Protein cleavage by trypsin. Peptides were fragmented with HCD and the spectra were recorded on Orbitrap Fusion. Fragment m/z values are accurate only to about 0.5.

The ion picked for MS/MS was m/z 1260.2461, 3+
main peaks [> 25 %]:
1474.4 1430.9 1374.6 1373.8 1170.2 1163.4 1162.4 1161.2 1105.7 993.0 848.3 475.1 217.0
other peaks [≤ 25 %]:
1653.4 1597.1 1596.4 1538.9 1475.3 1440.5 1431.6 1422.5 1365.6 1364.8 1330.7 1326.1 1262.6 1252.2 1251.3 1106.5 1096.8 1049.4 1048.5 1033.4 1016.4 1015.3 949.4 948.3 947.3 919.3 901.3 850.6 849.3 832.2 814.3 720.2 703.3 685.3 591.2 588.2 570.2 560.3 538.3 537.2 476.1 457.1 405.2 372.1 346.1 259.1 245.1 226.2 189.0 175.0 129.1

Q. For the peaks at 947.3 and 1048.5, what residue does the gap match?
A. Observed difference: 101.2. Matching residue: threonine (T). Residue mass: 101.0.

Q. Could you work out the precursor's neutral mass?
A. From (m/z − 1.00728) × 3 we get 3777.716 Da.

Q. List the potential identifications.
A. {"SEEELDESNPFYEPKPTSPNNLVNTVQEGETER": "high"}

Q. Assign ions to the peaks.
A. y1 (175.0) | a2 (189.0) | b2 (217.0) | b3 (346.1) | y3 (405.2) | b4-H2O (457.1) | b4 (475.1) | b4 isotope (476.1) | b5-H2O (570.2) | b5 (588.2) | y5 (591.2) | b6-H2O (685.3) | b6 (703.3) | y6 (720.2) | b7-H2O (814.3) | b7 (832.2) | y7 (848.3) | y7 isotope (849.3) | y15++ (850.6) | b8-H2O (901.3) | b8 (919.3) | y8 (947.3) | y8 isotope (948.3) | y18++ (993.0) | b9-H2O (1015.3) | b9 (1033.4) | y9 (1048.5) | y9 isotope (1049.4) | y20++ (1105.7) | y21-H2O++ (1161.2) | y10 (1162.4) | y10 isotope (1163.4) | y21++ (1170.2) | y24-H2O++ (1364.8) | y24++ (1373.8) | y12 (1374.6) | b12-H2O (1422.5) | y25++ (1430.9) | b12 (1440.5) | y26++ (1474.4) | y27++ (1538.9) | y28++ (1596.4)

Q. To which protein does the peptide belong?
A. EH domain-binding protein 1 (Ehbp1, Q69ZW3), residues 361 to 393.

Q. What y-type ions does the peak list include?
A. y1, y3, y5, y6, y7, y8, y9, y10, y12, y15, y18, y20, y21, y24, y25, y26, y27 and y28.

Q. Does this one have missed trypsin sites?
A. None present.